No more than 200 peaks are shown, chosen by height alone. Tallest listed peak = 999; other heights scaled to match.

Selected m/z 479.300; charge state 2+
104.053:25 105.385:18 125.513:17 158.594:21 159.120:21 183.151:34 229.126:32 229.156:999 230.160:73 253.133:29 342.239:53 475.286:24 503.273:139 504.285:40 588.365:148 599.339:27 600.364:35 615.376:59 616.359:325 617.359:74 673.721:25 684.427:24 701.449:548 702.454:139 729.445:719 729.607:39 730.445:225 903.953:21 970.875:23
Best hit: RFQAILPL
Match confidence: low
Precursor neutral mass: 956.585 Da
Peak assignments: y_2+ = 229.16; b_6+ = 729.45; a_6+ = 701.45; b_5+ = 616.36; b_6+ 13C = 730.45; a_5+ = 588.37; b_4+ = 503.27; a_6+ 13C = 702.45; b_5+ 13C = 617.36; y_2+ 13C = 230.16; y_3+ = 342.24; b_5-NH3+ = 599.34

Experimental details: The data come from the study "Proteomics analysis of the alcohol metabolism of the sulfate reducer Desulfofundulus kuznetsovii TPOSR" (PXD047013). Derived from Desulfofundulus sp. TPOSR. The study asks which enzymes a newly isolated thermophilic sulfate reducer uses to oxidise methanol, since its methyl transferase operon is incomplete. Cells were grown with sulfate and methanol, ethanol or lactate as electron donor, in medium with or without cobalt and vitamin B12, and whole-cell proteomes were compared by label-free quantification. The sample: strain: TPOSR (DSM 110707); genome: GCF_011393055.1; material: cells; treatment: methanol (20 mM) as electron donor; time: mid-exponential phase. Proteolytic enzyme: trypsin. Instrument: Orbitrap Exploris 480; fragmentation: HCD.